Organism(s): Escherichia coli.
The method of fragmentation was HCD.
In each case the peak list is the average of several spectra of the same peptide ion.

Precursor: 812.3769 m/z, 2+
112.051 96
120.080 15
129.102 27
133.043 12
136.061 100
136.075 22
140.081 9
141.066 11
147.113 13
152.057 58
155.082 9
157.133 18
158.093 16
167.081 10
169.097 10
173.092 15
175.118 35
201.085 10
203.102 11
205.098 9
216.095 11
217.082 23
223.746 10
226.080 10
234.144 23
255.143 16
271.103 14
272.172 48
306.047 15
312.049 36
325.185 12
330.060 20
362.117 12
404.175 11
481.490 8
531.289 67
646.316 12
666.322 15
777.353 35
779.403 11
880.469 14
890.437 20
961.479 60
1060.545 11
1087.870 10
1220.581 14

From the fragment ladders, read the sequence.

The precursor ion at m/z 812.3769 carries charge 2+, so its neutral mass is 1622.739 Da.

From the C-terminus, the y series, with water plus one proton (19.018) as its origin:
y1 175.118: +156.100 = R
y2 272.172: +97.054 = P
y? 531.289: +259.117 = a mass that would fit C + R, or K + M, or M + Q
y? 646.316: +115.027 = D
y? 777.353: +131.037 = M
y? 890.437: +113.084 = L/I
y? 961.479: +71.042 = A
y? 1060.545: +99.066 = V
y? 1220.581: +160.036 = a mass that would fit C + G
Remaining mass between the last y ion and MH+: 403.17 = a gap, left open

b series from the N-terminal end, starting value H+ (1.007):
b2 203.102: +202.095 = a mass that would fit A + M, or C + V, or T + T
b4 404.175: +201.073 = a mass that would fit N + S

Partial sequence: <202.095><201.073><160.036>VALMD<259.117>PR. Leu and Ile weigh the same, so both are written L.

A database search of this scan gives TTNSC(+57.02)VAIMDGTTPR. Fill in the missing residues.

202.095 = TT (calculated 202.095)
201.073 = NS (calculated 201.075)
160.036 = C(+57.02) (calculated 160.031)
259.117 = GTT (calculated 259.117)
The whole peptide comes to 1622.739 Da, against 1622.739 measured.

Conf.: 99%
What each peak is:
y1: 175.118
y2: 272.172
y5: 531.289
y6: 646.316
y7: 777.353
y8: 890.437
y9: 961.479
y10: 1060.545
y11: 1220.581
b2: 203.102
b4: 404.175
y1-NH3: 158.093
y2-NH3: 255.143
NSC(+57.02) internal: 362.117
immonium C(cam): 133.043